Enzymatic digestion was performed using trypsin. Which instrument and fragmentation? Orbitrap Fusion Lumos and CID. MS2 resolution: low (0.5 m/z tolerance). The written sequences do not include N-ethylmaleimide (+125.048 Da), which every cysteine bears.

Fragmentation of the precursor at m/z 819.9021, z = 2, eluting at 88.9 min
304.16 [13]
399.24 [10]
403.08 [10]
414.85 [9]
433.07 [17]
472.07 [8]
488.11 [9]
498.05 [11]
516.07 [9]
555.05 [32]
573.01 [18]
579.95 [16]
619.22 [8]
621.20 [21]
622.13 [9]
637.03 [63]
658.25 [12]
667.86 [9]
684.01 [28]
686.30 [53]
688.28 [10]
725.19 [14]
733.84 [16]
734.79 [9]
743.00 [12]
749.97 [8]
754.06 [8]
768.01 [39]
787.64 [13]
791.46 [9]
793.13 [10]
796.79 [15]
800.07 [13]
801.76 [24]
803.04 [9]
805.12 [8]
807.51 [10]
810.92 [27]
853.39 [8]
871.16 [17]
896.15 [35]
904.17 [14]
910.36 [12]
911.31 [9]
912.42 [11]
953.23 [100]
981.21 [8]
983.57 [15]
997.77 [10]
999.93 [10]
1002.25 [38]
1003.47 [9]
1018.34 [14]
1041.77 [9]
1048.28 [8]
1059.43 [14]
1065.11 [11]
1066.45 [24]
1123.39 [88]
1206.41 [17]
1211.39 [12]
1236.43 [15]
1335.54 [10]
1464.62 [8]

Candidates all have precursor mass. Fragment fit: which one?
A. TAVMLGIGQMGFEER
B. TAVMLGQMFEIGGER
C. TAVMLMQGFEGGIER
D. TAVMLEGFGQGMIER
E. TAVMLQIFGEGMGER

TAVMLGIGQMGFEER, listed as A. Matched b and y ions stand at 24 for A, 13 for B, 12 for C, 11 for D and 12 for E.

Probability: 99%
Marked peaks: 304.16 (y2); 403.08 (b4); 433.07 (y3); 488.11 (a5); 498.05 (b5-18); 516.07 (b5); 555.05 (b6-18); 573.01 (b6); 579.95 (y4); 637.03 (y5); 686.30 (b7); 725.19 (b8-18); 733.84 (y13^2+); 768.01 (y6); 810.92 (precursor-18^2+); 853.39 (b9-18); 871.16 (b9); 896.15 (y7); 953.23 (y8); 1002.25 (b10); 1048.28 (y9-18); 1059.43 (b11); 1066.45 (y9); 1123.39 (y10); 1206.41 (b12); 1236.43 (y11); 1335.54 (b13); 1464.62 (b14)